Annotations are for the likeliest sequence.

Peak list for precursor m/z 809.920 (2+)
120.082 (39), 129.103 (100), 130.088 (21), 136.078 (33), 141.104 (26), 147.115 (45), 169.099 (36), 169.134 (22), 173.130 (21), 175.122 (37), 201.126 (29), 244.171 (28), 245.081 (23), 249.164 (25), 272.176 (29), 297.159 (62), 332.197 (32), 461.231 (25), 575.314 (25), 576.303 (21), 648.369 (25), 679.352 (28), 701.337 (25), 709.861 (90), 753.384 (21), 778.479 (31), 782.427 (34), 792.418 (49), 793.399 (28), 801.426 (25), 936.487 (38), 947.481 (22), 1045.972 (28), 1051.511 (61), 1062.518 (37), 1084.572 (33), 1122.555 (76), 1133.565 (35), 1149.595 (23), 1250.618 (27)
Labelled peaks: 147.115 (y1), 332.197 (y3), 936.487 (y8), 1051.511 (y9), 1122.555 (y10), 1250.618 (y11), 709.861 (y13^2+), 753.384 (y14^2+), 201.126 (b2), 129.103 (y1-18), 130.088 (y1-17), 701.337 (y13-17^2+), 173.130 (a2), 297.159 (internal PAQ), 120.082 (F immonium)
Leading candidate: LSPAQADSQFLENAK - 99%
Mods: none; Theoretical neutral mass: 1617.7999 Da; Explained intensity: 49%; Bonds covered: 8 of 14; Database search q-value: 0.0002; Measured neutral mass: 1617.825 Da; Termini: one end was not made by the enzyme

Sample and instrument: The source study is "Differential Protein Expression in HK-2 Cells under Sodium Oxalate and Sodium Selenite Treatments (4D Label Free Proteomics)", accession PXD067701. The material is from Homo sapiens. Sample conditions: strain: HK-2; material: cells; treatment: sodium oxalate. The digest was prepared with trypsin. Acquisition: HCD on Q Exactive.